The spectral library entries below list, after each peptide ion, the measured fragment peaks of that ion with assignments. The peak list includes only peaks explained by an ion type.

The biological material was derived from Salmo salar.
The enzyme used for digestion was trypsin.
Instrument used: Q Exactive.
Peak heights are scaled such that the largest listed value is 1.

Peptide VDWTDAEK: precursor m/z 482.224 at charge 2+
864.371 0.77 [y7+]
846.362 0.12 [y7-H2O+]
749.346 0.96 [y6+]
563.265 0.90 [y5+]
474.198 0.12 [int. WTDA]
462.218 0.59 [y4+]
403.159 0.17 [int. DWT]
385.149 0.10 [int. DWT-H2O]
366.661 0.19 [y6-NH3++]
347.192 0.69 [y3+]
302.113 0.20 [int. DW]
288.120 0.19 [int. TDA]
274.119 0.26 [int. DW-CO]
215.101 0.36 [b2+]
187.108 0.65 [a2+]
159.091 1.00 [imm. W]
Assignment confidence: firm